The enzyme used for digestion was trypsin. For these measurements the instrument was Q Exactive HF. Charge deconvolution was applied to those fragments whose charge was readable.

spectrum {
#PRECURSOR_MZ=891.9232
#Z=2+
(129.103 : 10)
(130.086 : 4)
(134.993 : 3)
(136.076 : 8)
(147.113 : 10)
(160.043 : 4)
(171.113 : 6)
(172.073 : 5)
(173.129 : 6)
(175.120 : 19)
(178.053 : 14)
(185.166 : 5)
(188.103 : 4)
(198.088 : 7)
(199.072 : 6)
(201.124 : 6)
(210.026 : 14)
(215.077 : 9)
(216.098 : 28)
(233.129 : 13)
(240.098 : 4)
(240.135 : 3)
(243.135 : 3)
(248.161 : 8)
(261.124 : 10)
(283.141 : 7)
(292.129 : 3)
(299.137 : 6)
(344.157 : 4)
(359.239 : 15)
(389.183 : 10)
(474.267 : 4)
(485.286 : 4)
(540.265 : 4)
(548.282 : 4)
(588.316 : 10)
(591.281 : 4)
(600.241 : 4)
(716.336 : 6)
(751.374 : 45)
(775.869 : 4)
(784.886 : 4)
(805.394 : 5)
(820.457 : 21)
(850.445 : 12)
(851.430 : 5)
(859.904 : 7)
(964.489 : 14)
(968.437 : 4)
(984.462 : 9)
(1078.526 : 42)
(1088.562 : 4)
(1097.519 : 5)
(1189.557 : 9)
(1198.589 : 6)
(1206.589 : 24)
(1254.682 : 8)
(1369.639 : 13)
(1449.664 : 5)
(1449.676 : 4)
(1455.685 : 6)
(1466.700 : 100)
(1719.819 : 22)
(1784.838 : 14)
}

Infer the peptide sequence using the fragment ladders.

With a charge of 2+, the precursor at m/z 891.9232 amounts to 1781.832 Da as a neutral molecule.

y ions: C-terminus first, starting mass water plus a proton (19.018):
y1 175.120: +156.102 = R
y3 359.239: +184.119 = a mass that would fit A + L/I
y4 474.267: +115.028 = D
y5 588.316: +114.049 = N
y6 751.374: +163.058 = Y
y7 850.445: +99.071 = V
y8 964.489: +114.044 = N
y9 1078.526: +114.037 = N
y10 1206.589: +128.063 = Q
y11 1369.639: +163.050 = Y
y12 1466.700: +97.061 = P
Subtract the last y ion from the whole peptide (MH+): 316.14 = residues not identified by this step

Sequence with mass gaps: [316.14]PYQNNVYND[184.119]R.

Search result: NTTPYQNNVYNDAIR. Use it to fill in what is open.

NTT weighs 316.138, for the gap of 316.14.
AI weighs 184.121, for the gap of 184.119.
Whole peptide: calculated 1781.833 Da, measured 1781.832.

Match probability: 0.99
Ion assignments: y1 at 175.120; y3 at 359.239; y4 at 474.267; y5 at 588.316; y6 at 751.374; y7 at 850.445; y8 at 964.489; y9 at 1078.526; y10 at 1206.589; y11 at 1369.639; y12 at 1466.700; b2 at 216.098; y10-17 at 1189.557; y12-17 at 1449.676; y13-17(2+) at 775.869; b2-18 at 198.088; b2-17 at 199.072; b3-18 at 299.137; a2 at 188.103; int PY-28 at 233.129; int PY at 261.124; int YQ at 292.129; int PYQ at 389.183; int PYQNNV at 716.336; imm(Y) at 136.076